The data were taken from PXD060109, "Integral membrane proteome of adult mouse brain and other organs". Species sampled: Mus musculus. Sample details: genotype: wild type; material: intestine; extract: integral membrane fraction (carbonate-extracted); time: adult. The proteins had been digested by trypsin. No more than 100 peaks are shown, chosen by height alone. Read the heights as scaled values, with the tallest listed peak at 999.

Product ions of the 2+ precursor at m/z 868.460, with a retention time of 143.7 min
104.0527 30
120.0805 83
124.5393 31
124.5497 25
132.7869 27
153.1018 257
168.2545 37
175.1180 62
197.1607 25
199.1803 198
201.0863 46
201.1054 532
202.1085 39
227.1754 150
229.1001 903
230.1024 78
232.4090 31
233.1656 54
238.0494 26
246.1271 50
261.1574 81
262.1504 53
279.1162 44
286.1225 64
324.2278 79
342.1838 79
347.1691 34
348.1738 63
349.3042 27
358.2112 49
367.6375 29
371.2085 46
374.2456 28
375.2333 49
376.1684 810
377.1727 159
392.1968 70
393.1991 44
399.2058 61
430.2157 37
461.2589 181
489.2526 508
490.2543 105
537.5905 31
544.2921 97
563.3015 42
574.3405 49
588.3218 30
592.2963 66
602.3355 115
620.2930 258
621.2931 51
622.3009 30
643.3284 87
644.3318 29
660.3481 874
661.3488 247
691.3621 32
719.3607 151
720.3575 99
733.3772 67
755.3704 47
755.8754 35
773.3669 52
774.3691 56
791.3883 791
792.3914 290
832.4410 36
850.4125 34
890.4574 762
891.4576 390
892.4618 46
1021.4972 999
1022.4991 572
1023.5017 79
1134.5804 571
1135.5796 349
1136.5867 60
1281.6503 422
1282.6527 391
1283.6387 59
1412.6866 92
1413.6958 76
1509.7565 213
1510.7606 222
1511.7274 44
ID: LLPMFLMVMPGMISR
Assignment confidence: confident
Runners-up: none in contention
Modified residues: none
Molecular formula: C79H134N18O17S4
Monoisotopic mass: 1734.9057 Da
Matched intensity: 85%
Backbone bonds with an ion: 12 of 14
Precursor neutral mass: 1734.905 Da
Order taken from the database: G11-M12
Labelled peaks: 104.0527 immonium M; 120.0805 immonium F; 175.1180 y1; 199.1803 a2; 201.1054 int PM-CO; 202.1085 int PM-CO iso1; 227.1754 b2; 229.1001 int PM; 230.1024 int PM iso1; 233.1656 int FL-CO; 261.1574 int FL; 262.1504 y2; 279.1162 int MF; 286.1225 int MPG; 324.2278 b3; 342.1838 int LPM; 358.2112 y3-NH3; 375.2333 y3; 376.1684 int PMF; 377.1727 int PMF iso1; 392.1968 int MFL; 399.2058 int PGMI; 489.2526 y4-NH3; 490.2543 y4-NH3 iso1; 563.3015 y5; 574.3405 a5; 602.3355 b5; 620.2930 int PMFLM; 621.2931 int PMFLM iso1; 622.3009 int PMFLM iso2; 660.3481 y6; 661.3488 y6 iso1; 719.3607 int PMFLMV; 720.3575 int PMFLMV iso1; 755.3704 y13^2+; 755.8754 y13^2+ iso1; 774.3691 y7-NH3; 791.3883 y7; 792.3914 y7 iso1; 890.4574 y8; 891.4576 y8 iso1; 892.4618 y8 iso2; 1021.4972 y9; 1022.4991 y9 iso1; 1023.5017 y9 iso2; 1134.5804 y10; 1135.5796 y10 iso1; 1136.5867 y10 iso2; 1281.6503 y11; 1282.6527 y11 iso1; 1412.6866 y12; 1413.6958 y12 iso1